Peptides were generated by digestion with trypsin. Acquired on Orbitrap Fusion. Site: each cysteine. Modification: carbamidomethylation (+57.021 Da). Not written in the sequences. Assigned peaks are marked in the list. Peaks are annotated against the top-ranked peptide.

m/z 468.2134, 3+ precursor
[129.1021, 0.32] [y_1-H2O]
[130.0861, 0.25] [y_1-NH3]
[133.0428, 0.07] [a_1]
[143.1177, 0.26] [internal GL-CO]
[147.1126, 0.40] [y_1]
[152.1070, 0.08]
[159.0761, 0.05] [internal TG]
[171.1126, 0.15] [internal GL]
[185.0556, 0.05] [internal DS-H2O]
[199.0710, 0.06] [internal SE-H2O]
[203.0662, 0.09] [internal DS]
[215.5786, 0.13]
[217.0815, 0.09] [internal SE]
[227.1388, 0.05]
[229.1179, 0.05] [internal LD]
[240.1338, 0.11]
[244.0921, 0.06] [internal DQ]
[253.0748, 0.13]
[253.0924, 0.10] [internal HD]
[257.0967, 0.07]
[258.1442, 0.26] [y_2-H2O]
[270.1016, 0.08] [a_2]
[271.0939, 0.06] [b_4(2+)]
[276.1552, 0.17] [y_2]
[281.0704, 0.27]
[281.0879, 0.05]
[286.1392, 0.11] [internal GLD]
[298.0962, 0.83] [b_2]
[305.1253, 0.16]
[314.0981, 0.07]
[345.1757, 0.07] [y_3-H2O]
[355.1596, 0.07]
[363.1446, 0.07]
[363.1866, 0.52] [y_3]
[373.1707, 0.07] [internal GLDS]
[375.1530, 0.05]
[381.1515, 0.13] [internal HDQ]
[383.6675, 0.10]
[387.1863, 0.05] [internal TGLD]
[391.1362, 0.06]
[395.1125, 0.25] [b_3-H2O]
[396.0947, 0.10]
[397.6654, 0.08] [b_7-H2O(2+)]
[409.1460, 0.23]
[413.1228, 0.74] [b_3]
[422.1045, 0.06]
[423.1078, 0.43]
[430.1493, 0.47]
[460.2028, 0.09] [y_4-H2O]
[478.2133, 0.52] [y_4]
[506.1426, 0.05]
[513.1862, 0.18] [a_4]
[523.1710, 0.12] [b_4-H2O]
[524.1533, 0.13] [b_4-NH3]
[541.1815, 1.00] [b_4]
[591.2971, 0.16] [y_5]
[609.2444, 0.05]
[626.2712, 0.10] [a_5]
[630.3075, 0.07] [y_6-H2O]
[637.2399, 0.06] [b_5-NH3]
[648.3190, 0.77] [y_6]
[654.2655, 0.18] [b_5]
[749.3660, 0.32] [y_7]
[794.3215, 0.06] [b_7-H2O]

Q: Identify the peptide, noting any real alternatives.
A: CHDQLTGLDSEK
Match confidence: near certain, 99%